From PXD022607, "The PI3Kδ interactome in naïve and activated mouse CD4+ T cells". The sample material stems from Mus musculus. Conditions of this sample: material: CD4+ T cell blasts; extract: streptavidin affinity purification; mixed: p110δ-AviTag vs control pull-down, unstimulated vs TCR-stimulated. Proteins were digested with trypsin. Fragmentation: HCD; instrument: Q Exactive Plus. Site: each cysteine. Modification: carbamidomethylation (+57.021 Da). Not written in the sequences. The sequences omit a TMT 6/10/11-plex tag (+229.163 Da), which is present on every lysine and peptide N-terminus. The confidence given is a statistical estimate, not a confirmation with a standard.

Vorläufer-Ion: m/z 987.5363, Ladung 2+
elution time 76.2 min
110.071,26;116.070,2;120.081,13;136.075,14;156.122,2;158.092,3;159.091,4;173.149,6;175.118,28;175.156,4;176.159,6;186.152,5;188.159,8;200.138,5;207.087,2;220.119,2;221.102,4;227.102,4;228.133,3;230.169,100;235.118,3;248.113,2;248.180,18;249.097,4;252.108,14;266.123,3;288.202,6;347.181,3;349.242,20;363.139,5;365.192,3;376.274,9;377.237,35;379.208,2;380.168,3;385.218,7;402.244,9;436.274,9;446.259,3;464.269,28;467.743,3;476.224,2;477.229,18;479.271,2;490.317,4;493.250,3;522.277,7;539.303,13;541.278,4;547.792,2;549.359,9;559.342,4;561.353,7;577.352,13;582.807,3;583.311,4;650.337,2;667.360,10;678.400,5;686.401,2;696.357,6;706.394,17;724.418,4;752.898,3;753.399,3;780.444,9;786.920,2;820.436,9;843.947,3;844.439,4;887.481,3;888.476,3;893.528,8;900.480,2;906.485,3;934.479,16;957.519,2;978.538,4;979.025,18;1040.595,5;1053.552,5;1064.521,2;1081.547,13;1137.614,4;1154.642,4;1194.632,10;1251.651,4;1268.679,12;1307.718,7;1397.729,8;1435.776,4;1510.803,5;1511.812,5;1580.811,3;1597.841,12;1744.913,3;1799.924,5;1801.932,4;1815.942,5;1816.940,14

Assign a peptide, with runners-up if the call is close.
FSLENNFLLQHNIR (0.99)

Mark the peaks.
{"Imm-H": 110.071, "Imm-F": 120.081, "y1-NH3": 158.092, "y1": 175.118, "internal NI-CO": 200.138, "internal NI": 228.133, "cleaved tag": 230.169, "internal HN": 252.108, "internal QH": 266.123, "y2": 288.202, "a1": 349.242, "internal HNI": 365.192, "b1": 377.237, "internal LQH": 379.208, "internal QHN": 380.168, "y3-NH3": 385.218, "y3": 402.244, "a2": 436.274, "b2-H2O": 446.259, "b2": 464.269, "internal LQHN": 493.250, "y4-NH3": 522.277, "y4": 539.303, "a3": 549.359, "b3-H2O": 559.342, "b3": 577.352, "y5-NH3": 650.337, "y5": 667.360, "a4": 678.400, "b4": 706.394, "y6": 780.444, "b11++": 786.920, "b5": 820.436, "b12++": 843.947, "y7": 893.528, "b13++": 900.480, "a6": 906.485, "b6": 934.479, "parent-H2O++": 978.538, "parent-NH3++": 979.025, "y8": 1040.595, "a7": 1053.552, "b7-NH3": 1064.521, "b7": 1081.547, "y9-NH3": 1137.614, "y9": 1154.642, "b8": 1194.632, "y10-NH3": 1251.651, "y10": 1268.679, "b9": 1307.718, "y11": 1397.729, "b10": 1435.776, "y12": 1510.803, "y12 isotope": 1511.812, "y13-NH3": 1580.811, "y13": 1597.841}

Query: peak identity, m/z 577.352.
That peak, m/z 577.352, is b3: the first 3 residues (FSL), charge 1+.

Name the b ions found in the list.
b1, b2, b3, b4, b5, b6, b7, b8, b9, b10, b11, b12 and b13.

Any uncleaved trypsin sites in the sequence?
There are none.